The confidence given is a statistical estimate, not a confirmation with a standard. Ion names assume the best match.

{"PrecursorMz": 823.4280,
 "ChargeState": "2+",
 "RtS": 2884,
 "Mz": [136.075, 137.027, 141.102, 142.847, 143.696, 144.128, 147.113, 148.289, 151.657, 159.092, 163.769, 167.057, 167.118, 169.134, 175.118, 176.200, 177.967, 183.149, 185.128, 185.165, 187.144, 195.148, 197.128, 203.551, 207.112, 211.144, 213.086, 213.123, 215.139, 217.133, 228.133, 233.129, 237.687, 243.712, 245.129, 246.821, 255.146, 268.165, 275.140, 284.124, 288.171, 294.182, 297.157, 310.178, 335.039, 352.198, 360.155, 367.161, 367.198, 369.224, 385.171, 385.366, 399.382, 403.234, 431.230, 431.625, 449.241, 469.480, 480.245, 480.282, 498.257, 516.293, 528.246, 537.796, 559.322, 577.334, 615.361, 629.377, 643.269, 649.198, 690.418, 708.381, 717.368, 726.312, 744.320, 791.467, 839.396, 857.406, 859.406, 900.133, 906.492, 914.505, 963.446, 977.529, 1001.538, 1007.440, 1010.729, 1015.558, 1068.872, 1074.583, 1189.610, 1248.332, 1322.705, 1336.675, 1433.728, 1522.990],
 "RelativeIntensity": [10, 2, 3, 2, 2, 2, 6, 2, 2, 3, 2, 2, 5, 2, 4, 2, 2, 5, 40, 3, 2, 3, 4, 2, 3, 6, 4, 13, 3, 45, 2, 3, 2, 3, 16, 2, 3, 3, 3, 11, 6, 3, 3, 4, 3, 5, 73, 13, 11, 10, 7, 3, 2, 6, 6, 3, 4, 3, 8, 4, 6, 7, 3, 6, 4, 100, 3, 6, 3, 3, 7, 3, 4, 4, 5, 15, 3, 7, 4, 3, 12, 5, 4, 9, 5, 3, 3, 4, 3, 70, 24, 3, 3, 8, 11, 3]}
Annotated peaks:
  147.113 y(1)+ +K
  367.198 y(3)+ +GY
  480.282 y(4)+ +L
  577.334 y(5)+ +P
  690.418 y(6)+ +I
  791.467 y(7)+ +T
  906.492 y(8)+ +D
  977.529 y(9)+ +A
  1074.583 y(10)+ +P
  537.796 y(10)++
  1189.610 y(11)+ +D
  1433.728 y(13)+ +PF
  717.368 y(13)++
  213.123 b(2)+ +[Acetyl]-AV
  310.178 b(3)+ +P
  1336.675 b(13)+
  185.128 a(2)+
  169.134 internal VP-CO
  183.149 internal IP-CO
  187.144 internal TI-CO
  197.128 internal VP
  211.144 internal IP
  213.086 internal DP
  215.139 internal TI
  217.133 internal PF-CO
  245.129 internal PF
  268.165 internal PLG
  284.124 internal DPA
  360.155 internal PFD
  385.171 internal PADT
  431.230 internal PLGY
  498.257 internal PADTI
  528.246 internal PFDPA
  643.269 internal PFDPAD
  136.075 imm. Y
Rank 1: [Acetyl]-AVPFDPADTIPLGYK, probability 85%
PTMs: acetylation on the N-terminus; Calculated monoisotopic mass: 1644.8399 Da; Error: +0.9 ppm; Explained intensity: 71%; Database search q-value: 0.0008; Source protein: T9SS type A sorting domain-containing protein (Fjoh_3108, A5FF99)

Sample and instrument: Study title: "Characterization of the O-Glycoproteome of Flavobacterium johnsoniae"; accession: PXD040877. Sample origin: Flavobacterium johnsoniae UW101. Experimental condition: strain: UW101; extract: SDS-PAGE gel bands, trypsin digest. The peptides come from proteins digested with trypsin. For these measurements the instrument was Orbitrap Fusion Lumos.